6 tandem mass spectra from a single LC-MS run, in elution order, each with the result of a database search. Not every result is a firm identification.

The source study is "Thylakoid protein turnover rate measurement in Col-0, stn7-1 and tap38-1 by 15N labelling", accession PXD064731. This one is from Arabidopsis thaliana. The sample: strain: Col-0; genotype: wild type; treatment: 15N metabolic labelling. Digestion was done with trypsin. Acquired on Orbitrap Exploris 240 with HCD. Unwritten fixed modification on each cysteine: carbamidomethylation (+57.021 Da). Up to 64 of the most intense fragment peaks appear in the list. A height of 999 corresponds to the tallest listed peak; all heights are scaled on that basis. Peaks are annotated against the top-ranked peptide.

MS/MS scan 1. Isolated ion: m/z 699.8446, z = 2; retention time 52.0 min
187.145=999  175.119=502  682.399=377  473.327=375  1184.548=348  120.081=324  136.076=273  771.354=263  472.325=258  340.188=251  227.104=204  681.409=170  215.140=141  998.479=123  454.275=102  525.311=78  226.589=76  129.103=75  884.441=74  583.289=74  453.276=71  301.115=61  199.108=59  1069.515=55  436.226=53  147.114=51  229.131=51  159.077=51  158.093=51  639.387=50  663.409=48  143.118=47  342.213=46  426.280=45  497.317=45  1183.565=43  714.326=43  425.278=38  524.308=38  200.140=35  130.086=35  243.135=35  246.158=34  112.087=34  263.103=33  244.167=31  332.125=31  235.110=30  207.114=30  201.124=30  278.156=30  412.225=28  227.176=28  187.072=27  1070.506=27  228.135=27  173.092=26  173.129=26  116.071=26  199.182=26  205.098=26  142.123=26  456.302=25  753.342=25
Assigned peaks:
- y1 +K, 147.11
- y2 +M, 278.16
- y4 +GT, 436.23
- y5 +F, 583.29
- y6 +M, 714.33
- y7 +G, 771.35
- y8 +I, 884.44
- y9 +N, 998.48
- y10 +A, 1069.52
- y11 +N(deam), 1184.55
- b2 +TI, 215.14
- y1-H2O, 129.10
- y1-NH3, 130.09
- y7-H2O, 753.34
- a2, 187.15
- N(deam)AN internal, 301.12
- imm(F), 120.08
Putative peptide: TIN(deam)ANIGMFGTMK (95%)
Mods: deamidation on N3 | Measured neutral mass: 1397.675 Da

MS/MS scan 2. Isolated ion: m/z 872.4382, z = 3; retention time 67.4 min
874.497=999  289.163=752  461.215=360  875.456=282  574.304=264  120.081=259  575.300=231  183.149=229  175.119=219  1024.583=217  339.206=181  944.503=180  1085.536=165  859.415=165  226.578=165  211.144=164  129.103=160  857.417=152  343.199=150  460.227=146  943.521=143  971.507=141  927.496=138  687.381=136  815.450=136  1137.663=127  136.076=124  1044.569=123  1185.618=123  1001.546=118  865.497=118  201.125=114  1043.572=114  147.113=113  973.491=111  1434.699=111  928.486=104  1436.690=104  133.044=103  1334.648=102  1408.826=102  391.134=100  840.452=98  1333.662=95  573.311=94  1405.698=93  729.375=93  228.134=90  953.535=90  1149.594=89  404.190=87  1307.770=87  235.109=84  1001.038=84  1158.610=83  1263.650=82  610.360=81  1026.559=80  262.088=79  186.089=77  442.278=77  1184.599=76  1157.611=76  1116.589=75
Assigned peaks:
- y1 +R, 175.12
- y2 +N, 289.16
- y3 +N(deam), 404.19
- y4 +G, 461.22
- y5 +L, 574.30
- y6 +L, 687.38
- y7 +Q, 815.45
- b8, 857.42
- TCE internal, 391.13
- imm(C(cam)), 133.04
Putative peptide: GRDTLGQEINVTCEVQQLLGN(deam)NR (35%) or none of these (65%)
Measured neutral mass: 2614.293 Da

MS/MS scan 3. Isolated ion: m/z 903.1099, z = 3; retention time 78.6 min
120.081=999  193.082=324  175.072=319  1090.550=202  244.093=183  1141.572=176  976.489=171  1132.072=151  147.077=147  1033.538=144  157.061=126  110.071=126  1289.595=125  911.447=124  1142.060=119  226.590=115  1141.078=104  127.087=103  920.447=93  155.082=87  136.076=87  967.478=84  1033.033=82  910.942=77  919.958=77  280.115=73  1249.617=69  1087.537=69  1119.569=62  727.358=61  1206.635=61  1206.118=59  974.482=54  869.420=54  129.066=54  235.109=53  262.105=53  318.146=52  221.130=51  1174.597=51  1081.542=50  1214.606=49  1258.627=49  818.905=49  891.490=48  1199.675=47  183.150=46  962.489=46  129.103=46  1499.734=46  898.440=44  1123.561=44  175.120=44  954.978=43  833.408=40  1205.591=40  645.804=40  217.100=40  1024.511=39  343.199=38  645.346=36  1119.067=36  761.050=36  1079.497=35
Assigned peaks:
- y2 +SS, 193.08
- y3 +S, 280.12
- y8, 869.42
- b2 +GP, 155.08
- b10, 1087.54
- b12 +SD, 1289.60
- b14 +PL, 1499.73
- b15++ +H, 818.91
- b17++ +TT, 919.96
- b18++ +I, 976.49
- b19++ +I, 1033.03
- b20++ +D, 1090.55
- b21++ +T, 1141.08
- b22++ +F, 1214.61
- y2-H2O, 175.07
- y3-H2O, 262.11
- b17-H2O++, 910.94
- b17-NH3++, 911.45
- b18-H2O++, 967.48
- b19-NH3++, 1024.51
- b20-H2O++, 1081.54
- b21-H2O++, 1132.07
- b22-H2O++, 1205.59
- b23-NH3++, 1249.62
- a2, 127.09
- FS-H2O internal, 217.10
- FS internal, 235.11
- imm(H), 110.07
- imm(F), 120.08
- b19++ isotope, 1033.54
- b21++ isotope, 1141.57
Putative peptide: GPLN(-nh3)NWATHLSDPLHTTIIDTFSSS (35%) or GPLNN(-nh3)WATHLSDPLHTTIIDTFSSS (35%) or none of these (30%)
Same sequence; the site is what is uncertain.
Measured neutral mass: 2706.308 Da

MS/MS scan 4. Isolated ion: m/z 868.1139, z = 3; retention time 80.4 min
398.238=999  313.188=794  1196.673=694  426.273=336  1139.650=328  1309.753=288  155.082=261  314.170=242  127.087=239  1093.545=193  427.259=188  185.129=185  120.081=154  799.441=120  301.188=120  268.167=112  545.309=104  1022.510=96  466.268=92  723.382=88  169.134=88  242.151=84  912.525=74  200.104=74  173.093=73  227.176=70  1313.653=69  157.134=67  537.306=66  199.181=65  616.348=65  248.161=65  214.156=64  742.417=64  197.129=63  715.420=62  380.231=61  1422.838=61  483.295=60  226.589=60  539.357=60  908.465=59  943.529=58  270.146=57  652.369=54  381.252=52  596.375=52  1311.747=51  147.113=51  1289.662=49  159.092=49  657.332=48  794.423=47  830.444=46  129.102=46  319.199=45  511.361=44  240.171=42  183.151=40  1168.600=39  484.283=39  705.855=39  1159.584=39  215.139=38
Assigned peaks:
- y1 +K, 147.11
- y2 +T, 248.16
- y3 +A, 319.20
- y4 +F, 466.27
- y5 +A, 537.31
- y6 +W, 723.38
- y7 +A, 794.42
- y8 +N, 908.47
- y9 +N, 1022.51
- y10 +A, 1093.55
- y12 +PV, 1289.66
- b2 +GP, 155.08
- b3 +L, 268.17
- b12, 1313.65
- b12++, 657.33
- b13++ +P, 705.86
- y1-H2O, 129.10
- y3-H2O, 301.19
- a2, 127.09
- a3, 240.17
- imm(F), 120.08
- imm(W), 159.09
Putative peptide: GPLENLLD(-h2o)HLDNPVANNAWAFATK (40%) or GPLENLLDHLD(-h2o)NPVANNAWAFATK (35%) or GPLE(-h2o)NLLDHLDNPVANNAWAFATK (10%) or none of these (15%)
Same sequence; the site is what is uncertain.
Measured neutral mass: 2601.320 Da

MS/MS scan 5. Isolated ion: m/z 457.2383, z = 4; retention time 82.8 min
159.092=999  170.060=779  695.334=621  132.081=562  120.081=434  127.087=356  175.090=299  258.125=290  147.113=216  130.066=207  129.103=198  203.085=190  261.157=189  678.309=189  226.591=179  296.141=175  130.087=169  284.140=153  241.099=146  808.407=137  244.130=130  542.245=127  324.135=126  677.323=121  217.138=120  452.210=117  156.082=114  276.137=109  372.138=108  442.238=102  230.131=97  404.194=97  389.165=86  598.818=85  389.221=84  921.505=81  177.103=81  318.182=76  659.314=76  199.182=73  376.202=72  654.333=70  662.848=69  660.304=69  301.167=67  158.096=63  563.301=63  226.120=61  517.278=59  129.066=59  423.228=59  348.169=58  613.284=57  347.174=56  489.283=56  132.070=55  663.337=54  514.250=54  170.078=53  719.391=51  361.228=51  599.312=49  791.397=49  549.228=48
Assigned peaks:
- y1 +K, 147.11
- y2 +N, 261.16
- y6, 695.33
- y6++, 348.17
- y7 +I, 808.41
- y8 +I, 921.51
- y10++ +GF, 563.30
- y11++ +A, 598.82
- y13++ +GA, 662.85
- y14++ +L, 719.39
- b2 +WA, 258.13
- b3 +M, 389.17
- y1-H2O, 129.10
- y1-NH3, 130.09
- y2-NH3, 244.13
- y6-H2O, 677.32
- y6-NH3, 678.31
- y7-NH3, 791.40
- y13-NH3++, 654.33
- a2, 230.13
- GA internal, 129.07
- AM-CO internal, 175.09
- AM internal, 203.09
- AGF internal, 276.14
- GFI internal, 318.18
- AAGF internal, 347.17
- AGFI internal, 389.22
- PE(al)ALN internal, 549.23
- imm(F), 120.08
- imm(W), 159.09
Putative peptide: WAMLGAAGFIIPEALNK and an aluminium ion in place of three protons (+23.958 Da), position not fixed by the fragments (90%)
Measured neutral mass: 1824.924 Da

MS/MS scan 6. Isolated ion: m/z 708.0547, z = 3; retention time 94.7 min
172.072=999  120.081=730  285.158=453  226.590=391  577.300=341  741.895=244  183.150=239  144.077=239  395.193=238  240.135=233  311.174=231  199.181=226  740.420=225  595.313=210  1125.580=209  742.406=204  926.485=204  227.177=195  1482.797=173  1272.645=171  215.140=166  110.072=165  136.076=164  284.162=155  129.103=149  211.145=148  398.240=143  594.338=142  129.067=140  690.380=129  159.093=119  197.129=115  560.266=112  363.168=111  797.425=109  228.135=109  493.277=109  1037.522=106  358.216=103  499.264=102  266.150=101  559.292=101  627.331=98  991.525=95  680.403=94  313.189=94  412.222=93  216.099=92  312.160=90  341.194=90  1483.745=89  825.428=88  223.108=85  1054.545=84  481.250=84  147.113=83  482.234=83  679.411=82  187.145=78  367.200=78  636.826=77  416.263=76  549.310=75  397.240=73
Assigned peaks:
- y1 +K, 147.11
- y3 +HG, 341.19
- y5 +SA, 499.26
- y6 +Q, 627.33
- y8 +WI, 926.49
- y9 +Q, 1054.55
- y10 +A, 1125.58
- y11 +F, 1272.65
- y11++, 636.83
- y13 +PI, 1482.80
- y13++, 741.90
- b1 +(carb)-Q, 172.07
- b2 +I, 285.16
- b3 +L, 398.24
- y1-H2O, 129.10
- y5-H2O, 481.25
- y5-NH3, 482.23
- y9-NH3, 1037.52
- y14-H2O++, 797.43
- a1, 144.08
- PI-CO internal, 183.15
- IL-CO internal, 199.18
- PI internal, 211.15
- QS internal, 216.10
- IL internal, 227.18
- PIF internal, 358.22
- imm(H), 110.07
- imm(F), 120.08
- imm(W), 159.09
Putative peptide: (carb)-QILIEPIFAQWIQSAHGK (90%)
Mods: carbamylation on the N-terminus | Measured neutral mass: 2121.142 Da